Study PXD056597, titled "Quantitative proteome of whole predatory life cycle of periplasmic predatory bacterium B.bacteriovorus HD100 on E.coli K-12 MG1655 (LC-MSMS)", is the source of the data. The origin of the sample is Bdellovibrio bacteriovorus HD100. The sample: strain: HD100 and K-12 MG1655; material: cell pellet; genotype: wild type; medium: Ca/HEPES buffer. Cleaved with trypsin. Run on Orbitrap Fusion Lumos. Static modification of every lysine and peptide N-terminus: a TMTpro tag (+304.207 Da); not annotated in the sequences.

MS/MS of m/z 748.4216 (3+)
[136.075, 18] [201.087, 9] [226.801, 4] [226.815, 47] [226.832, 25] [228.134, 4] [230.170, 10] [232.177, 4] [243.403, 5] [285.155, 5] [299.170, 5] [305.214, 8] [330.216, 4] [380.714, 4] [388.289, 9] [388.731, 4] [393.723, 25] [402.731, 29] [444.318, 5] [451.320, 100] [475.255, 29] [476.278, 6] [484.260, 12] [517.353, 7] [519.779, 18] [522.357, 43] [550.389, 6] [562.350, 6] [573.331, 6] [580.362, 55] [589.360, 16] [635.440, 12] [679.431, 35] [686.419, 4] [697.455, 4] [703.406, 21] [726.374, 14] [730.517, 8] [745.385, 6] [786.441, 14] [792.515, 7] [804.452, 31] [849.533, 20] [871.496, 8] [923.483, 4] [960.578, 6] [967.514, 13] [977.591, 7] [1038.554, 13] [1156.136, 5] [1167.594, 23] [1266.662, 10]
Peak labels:
451.320,y1 +K
580.362,y2 +E
679.431,y3 +V
792.515,y4 +L
849.533,y5 +G
977.591,y6 +Q
476.278,b2 +NG
589.360,b3 +I
703.406,b4 +N
804.452,b5 +T
967.514,b6 +Y
1038.554,b7 +A
1167.594,b8 +E
1266.662,b9 +V
562.350,y2-H2O
786.441,b5-H2O
201.087,internal AE
228.134,internal IN
285.155,internal GIN
299.170,internal QGL
136.075,Imm-Y
305.214,tag ion
ID: NGINTYAEVQGLVEK
Estimated probability: 99%
Next best: none found
Mods: only the fixed ones; Monoisotopic mass: 2242.2454 Da; Bond coverage: 13 of 14; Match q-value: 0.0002; Protein: DUF2232 domain-containing protein (Bd0033, Q6MRP2); Location: 113-127; Protein's organism: Bdellovibrio bacteriovorus; Precursor neutral mass: 2242.243 Da; Residues whose order the peaks leave open: N1-G2